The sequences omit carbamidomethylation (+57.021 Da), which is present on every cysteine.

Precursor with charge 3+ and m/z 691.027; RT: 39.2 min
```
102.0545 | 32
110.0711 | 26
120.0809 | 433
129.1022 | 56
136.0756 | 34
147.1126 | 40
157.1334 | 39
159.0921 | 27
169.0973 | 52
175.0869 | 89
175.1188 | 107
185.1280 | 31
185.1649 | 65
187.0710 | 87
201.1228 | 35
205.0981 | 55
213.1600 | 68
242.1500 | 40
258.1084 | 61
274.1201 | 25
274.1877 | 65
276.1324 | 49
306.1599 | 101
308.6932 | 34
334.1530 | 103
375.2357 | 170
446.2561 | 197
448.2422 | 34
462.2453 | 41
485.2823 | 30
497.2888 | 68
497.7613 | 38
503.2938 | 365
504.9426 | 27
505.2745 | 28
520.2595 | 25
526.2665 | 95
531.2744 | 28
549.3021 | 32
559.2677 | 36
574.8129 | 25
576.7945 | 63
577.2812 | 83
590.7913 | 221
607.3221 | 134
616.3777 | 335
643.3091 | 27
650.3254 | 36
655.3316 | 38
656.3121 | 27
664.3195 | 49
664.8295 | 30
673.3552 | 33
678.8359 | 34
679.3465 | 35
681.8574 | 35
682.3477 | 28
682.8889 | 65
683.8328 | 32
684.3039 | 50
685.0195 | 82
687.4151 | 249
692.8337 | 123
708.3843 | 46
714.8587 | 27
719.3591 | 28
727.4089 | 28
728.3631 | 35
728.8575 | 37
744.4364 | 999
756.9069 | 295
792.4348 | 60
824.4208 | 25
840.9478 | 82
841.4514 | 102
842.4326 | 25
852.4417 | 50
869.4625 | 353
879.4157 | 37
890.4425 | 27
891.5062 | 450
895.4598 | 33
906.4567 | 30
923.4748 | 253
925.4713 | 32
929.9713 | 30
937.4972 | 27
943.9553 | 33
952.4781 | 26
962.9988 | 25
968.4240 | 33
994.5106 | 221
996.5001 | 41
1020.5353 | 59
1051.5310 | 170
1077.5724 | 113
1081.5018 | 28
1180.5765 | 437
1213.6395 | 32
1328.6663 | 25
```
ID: VLFHPNSGAAGEFGALQTVR
ID confidence: 99%
Could also be: nothing close
Monoisotopic mass: 2070.0647 Da
Matched intensity: 68%
Bonds covered: 15 of 19
Fragment annotation: 102.05 = immonium E | 110.07 = immonium H | 120.08 = immonium F | 157.13 = internal-AL-CO | 175.12 = y1 | 185.13 = internal-AL | 185.16 = a2 | 187.07 = internal-GE | 201.12 = internal-TV | 205.10 = internal-FG | 213.16 = b2 | 242.15 = internal-LQ | 258.11 = internal-AGE | 274.19 = y2 | 276.13 = internal-FGA | 308.69 = y5++ | 375.24 = y3 | 446.26 = y8++ | 462.25 = b9++ | 485.28 = y4-H2O | 497.29 = b4 | 497.76 = b10++ | 503.29 = y4 | 526.27 = b11++ | 574.81 = y11++ | 590.79 = b12++ | 616.38 = y5 | 664.32 = b13++ | 682.35 = y14++ | 683.83 = b14-H2O++ | 685.02 = p-H2O+++ | 687.42 = y6 | 692.83 = b14++ | 708.38 = b6 | 727.41 = y7-NH3 | 744.44 = y7 | 852.44 = b8 | 890.44 = b18-H2O++ | 891.51 = y8 | 906.46 = b9-NH3 | 923.47 = b9 | 929.97 = y18++ | 994.51 = b10 | 1051.53 = b11 | 1077.57 = y10 | 1180.58 = b12

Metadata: Sample conditions: run type: standard. Fragmentation method: HCD. Sample: chemically synthesised peptides.